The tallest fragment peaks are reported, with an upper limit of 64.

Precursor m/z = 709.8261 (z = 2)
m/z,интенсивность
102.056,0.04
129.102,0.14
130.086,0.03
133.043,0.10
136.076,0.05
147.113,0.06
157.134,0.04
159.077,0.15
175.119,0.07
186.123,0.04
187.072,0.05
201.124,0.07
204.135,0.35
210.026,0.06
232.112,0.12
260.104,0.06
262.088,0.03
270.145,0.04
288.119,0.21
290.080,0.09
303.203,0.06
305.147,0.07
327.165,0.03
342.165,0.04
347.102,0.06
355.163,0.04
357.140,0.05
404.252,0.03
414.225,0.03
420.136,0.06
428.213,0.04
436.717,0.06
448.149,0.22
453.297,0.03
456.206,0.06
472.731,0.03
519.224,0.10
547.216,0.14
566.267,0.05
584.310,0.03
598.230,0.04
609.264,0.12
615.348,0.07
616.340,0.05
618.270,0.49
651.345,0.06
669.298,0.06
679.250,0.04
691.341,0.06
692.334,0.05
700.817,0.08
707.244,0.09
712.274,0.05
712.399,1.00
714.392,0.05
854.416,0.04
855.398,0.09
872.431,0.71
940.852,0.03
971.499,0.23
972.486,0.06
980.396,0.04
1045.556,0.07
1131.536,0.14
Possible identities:
1. TGEC[Carbamidomethyl]VC[Carbamidomethyl]PPNTVGK, near certain
Mass error: +3.3 ppm | Matched intensity: 69% | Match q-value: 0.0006 | Source protein: Lam-3 (WBGene00109058, A0A2A6BM23) | Protein positions: 772-784 | Neutral mass: 1417.638 Da | Order not fixed by the main ion series: T1-G2, P8-N9
Peak assignments: y1 at 147.113; y2 at 204.135; y3 at 303.203; y4 at 404.252; y6 at 615.348; y7 at 712.399; y8 at 872.431; y8(2+) at 436.717; y9 at 971.499; y10 at 1131.536; y10(2+) at 566.267; b2 at 159.077; b3 at 288.119; b4 at 448.149; b5 at 547.216; b6 at 707.244; y1-H2O at 129.102; y1-NH3 at 130.086; y2-H2O at 186.123; y8-H2O at 854.416; y8-NH3 at 855.398; a5 at 519.224; a6 at 679.250; precursor-H2O(2+) at 700.817; GE internal at 187.072; TV internal at 201.124; EC[Carbamidomethyl]-CO internal at 262.088; EC[Carbamidomethyl] internal at 290.080; GEC[Carbamidomethyl] internal at 347.102; C[Carbamidomethyl]VC[Carbamidomethyl] internal at 420.136; imm(E) at 102.056; imm(C(cam)) at 133.043

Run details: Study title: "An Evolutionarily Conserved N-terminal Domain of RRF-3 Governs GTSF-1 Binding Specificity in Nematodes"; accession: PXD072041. Species in the dataset: Caenorhabditis briggsae and Pristionchus pacificus. Conditions of this sample: material: whole animals (gravid adults); genotype: wild type; treatment: IgG control (rabbit IgG); time: adult; extract: immunoprecipitation. Protein cleavage by trypsin. Acquisition: HCD on Q Exactive Plus.